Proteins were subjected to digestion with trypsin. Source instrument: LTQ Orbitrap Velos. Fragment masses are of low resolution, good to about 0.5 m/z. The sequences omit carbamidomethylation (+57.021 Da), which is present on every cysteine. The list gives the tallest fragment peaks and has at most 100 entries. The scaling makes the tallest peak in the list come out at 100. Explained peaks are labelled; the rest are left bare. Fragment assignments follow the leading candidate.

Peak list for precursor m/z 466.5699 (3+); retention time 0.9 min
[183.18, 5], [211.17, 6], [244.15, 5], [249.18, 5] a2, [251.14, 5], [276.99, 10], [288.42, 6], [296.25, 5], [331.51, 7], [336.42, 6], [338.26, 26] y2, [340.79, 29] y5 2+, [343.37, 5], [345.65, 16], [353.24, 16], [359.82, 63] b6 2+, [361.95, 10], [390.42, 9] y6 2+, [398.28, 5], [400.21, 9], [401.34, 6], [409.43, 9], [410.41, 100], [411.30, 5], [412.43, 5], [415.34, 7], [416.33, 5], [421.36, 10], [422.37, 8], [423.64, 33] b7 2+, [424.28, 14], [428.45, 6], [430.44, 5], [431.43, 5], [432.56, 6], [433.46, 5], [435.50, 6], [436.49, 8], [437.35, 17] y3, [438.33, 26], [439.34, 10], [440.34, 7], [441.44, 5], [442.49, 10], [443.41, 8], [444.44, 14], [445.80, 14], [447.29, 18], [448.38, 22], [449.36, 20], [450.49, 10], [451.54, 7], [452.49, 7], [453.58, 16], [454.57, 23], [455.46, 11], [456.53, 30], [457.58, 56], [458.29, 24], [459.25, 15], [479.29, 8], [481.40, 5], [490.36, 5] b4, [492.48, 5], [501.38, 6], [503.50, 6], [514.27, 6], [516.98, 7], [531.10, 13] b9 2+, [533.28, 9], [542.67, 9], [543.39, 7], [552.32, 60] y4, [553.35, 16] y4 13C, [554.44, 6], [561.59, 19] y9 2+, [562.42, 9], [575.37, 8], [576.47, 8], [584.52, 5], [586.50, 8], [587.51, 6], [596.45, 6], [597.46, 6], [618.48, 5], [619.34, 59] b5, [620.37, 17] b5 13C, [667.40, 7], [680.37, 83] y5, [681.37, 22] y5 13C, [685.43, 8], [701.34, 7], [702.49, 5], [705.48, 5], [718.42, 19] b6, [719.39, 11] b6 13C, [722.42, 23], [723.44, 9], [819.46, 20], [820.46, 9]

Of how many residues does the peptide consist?
11 amino acid residues.

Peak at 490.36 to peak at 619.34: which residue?
The gap equals 128.98 and corresponds to glutamate (E), which has a residue mass of 129.04.

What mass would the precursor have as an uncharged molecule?
Mass (neutral) 1396.688 Da, computed as (m/z − 1.00728) × 3.

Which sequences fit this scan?
YIVNEVQDVYR
How sure: 99%